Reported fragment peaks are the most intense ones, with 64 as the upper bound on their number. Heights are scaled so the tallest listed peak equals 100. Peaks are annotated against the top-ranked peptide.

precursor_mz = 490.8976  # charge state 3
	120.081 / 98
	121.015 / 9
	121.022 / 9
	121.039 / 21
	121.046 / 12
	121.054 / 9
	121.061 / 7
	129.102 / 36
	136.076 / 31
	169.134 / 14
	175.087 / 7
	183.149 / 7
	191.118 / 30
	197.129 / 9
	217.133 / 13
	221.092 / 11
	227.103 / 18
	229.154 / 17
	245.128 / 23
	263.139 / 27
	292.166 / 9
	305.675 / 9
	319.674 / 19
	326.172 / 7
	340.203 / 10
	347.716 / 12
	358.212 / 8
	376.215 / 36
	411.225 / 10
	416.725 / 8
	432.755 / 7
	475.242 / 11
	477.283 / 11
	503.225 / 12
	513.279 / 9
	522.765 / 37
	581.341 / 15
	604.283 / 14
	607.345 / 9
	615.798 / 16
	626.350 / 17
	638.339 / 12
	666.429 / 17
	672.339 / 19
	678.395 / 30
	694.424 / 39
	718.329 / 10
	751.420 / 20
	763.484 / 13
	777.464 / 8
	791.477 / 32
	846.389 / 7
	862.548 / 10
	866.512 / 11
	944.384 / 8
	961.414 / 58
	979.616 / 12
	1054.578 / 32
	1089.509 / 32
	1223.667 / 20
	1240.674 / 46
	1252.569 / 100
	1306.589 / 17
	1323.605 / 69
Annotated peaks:
120.081	imm F
136.076	imm Y
191.118	a2
475.242	y3
604.283	y4
718.329	y5
846.389	y6
944.384	y7-NH3
961.414	y7
1089.509	y8
1252.569	y9
1306.589	y10-NH3
1323.605	y10
Proposed sequence: FAYKDQNENRW
ID confidence: 0.99
Chemical formula: C66H91N19O20
Error: +1.5 ppm
Share of listed intensity explained: 37%
Cleavages seen: 8 of 10
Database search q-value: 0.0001
Taxon: Homo sapiens
Neutral mass: 1469.671 Da
Order not shown by the fragments: N9-W11

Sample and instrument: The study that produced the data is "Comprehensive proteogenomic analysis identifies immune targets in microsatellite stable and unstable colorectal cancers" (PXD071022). Source species: Homo sapiens. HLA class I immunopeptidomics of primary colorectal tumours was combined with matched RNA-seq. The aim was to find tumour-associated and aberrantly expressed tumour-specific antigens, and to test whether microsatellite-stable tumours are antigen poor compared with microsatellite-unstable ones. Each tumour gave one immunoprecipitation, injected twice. Conditions of this sample: material: primary tumor tissue (colon); clinical group: colorectal adenocarcinoma; extract: HLA class I peptides (W6/32 immunoprecipitation). The peptides under study were measured in the absence of a protease digestion step. The mass spectrometer used for acquisition was Orbitrap Ascend.